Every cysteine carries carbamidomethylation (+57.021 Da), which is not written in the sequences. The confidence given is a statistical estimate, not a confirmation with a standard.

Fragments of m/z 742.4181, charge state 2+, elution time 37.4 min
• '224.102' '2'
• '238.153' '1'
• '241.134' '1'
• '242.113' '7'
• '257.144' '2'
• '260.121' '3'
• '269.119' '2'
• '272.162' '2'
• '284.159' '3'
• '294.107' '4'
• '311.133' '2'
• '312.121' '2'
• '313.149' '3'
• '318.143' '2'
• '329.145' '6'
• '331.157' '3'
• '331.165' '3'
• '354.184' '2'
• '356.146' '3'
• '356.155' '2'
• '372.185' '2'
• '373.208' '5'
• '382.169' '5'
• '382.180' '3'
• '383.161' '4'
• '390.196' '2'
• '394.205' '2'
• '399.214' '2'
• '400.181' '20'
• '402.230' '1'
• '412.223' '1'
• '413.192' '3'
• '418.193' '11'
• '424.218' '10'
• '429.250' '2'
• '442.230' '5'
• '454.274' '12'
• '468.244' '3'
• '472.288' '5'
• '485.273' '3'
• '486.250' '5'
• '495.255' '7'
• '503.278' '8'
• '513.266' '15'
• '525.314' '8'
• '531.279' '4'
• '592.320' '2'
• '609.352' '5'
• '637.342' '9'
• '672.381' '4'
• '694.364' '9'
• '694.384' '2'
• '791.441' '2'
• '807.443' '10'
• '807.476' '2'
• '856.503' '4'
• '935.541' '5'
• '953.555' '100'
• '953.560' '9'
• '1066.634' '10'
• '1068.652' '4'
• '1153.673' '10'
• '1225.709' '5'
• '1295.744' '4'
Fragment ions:
- y4, 454.27
- y5, 525.31
- y6, 672.38
- y8, 856.50
- y9, 953.56
- y10, 1066.63
- y11, 1153.67
- y13, 1295.74
- b3, 260.12
- b4, 331.17
- b5, 418.19
- b6, 531.28
- b3-H2O, 242.11
- b4-H2O, 313.15
- b5-H2O, 400.18
- b6-H2O, 513.27
- a5, 390.20
- a6, 503.28
- int(ASI), 272.16
- int(FAHG), 413.19
- int(PLAF), 429.25
- int(PLAFAH), 637.34
Call: TSAASIPLAFAHGIK
Confidence: near certain, 99%
Chemical formula: C68H110N18O19
Calculated monoisotopic mass: 1482.8195 Da
Precursor mass error: +1.5 ppm
Bond coverage: 9 of 14
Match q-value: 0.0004
Protein match: Beta-ketoacyl-[acyl-carrier-protein] synthase III (fabH, Q9A8I4)
Residues: 280-294
Protein's organism: Caulobacter vibrioides
Order not fixed by the main ion series: T1-S2, L8-A9, H12-K15

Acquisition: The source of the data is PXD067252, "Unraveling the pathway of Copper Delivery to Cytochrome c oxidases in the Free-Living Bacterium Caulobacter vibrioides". The sample under study is from Caulobacter vibrioides NA1000. Experimental condition: strain: NA1000; material: whole cells. Protease used: trypsin. Spectra from timsTOF Pro.